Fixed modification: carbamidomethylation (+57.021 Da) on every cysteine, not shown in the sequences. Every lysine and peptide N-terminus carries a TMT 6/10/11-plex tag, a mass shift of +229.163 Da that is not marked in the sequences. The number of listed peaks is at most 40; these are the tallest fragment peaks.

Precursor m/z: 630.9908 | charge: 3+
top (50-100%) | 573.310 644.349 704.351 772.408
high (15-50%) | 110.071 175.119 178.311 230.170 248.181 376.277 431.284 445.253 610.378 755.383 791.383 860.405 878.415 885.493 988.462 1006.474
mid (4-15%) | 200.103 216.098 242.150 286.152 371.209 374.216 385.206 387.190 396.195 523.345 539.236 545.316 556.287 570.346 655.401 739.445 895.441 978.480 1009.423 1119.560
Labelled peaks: 175.119 (y1), 200.103 (internal QA), 216.098 (internal SQ), 230.170 (intact tag), 242.150 (internal QL), 286.152 (y2-NH3), 374.216 (y3), 445.253 (y4), 545.316 (a3), 556.287 (y5-NH3), 573.310 (b3), 644.349 (y6), 704.351 (b4), 755.383 (y7-NH3), 772.408 (y7), 791.383 (b5), 860.405 (b6-H2O), 878.415 (b6), 885.493 (y8), 978.480 (a7), 988.462 (b7-H2O), 1006.474 (b7), 1119.560 (b8)
Top candidate: IDDMSSQLQAQAAQR - 99%
Modified residues: only the fixed ones | Monoisotopic mass: 1889.9468 Da | Error: +2.0 ppm | Backbone bonds with an ion: 10 of 14 | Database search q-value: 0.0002

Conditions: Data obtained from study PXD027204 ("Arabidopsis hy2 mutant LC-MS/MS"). The sample was taken from Arabidopsis thaliana. Sample conditions: strain: Col-4; material: seedlings; genotype: wild type; medium: half-strength Murashige and Skoog, 1% sucrose, agar; fraction: 5. Proteolytic enzyme: trypsin. How were the spectra acquired? On Orbitrap Fusion Lumos, using HCD.